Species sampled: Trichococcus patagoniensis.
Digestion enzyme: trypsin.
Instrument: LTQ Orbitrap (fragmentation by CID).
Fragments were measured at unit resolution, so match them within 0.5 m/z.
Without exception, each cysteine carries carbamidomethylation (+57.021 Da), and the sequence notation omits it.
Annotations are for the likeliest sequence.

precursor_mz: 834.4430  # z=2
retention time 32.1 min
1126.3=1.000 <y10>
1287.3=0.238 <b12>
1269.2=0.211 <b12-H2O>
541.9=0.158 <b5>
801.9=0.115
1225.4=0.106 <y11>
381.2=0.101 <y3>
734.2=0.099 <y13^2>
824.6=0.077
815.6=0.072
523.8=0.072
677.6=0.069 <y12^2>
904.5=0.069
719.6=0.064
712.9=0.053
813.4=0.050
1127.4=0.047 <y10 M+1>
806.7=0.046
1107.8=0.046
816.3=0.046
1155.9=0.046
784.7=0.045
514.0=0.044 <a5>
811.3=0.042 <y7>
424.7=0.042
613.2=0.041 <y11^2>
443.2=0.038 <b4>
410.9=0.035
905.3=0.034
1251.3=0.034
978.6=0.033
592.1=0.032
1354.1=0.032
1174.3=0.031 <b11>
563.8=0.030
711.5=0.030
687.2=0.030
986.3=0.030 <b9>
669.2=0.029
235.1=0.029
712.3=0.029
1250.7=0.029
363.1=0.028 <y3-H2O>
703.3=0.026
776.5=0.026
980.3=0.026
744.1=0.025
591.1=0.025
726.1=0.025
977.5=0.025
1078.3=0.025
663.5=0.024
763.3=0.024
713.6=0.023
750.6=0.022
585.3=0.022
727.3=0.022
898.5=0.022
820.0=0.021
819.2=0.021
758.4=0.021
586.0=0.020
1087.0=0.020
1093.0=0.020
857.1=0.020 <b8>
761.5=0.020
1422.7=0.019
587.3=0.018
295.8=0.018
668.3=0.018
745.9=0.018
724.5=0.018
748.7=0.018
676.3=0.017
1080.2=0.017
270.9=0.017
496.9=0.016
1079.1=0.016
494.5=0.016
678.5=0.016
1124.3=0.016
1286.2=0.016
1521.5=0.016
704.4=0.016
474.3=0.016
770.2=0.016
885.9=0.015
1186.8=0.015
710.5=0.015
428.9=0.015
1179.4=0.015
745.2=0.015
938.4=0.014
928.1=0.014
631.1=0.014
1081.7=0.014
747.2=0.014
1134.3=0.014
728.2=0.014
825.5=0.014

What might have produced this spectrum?
SLIEVPMSESTIPHK (0.99)

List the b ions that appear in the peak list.
b4, b5, b8, b9, b11 and b12.

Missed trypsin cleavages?
Count: 0.

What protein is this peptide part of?
Small ribosomal subunit protein uS5 (rpsE, A0A2T5IP79), residues 70 to 84.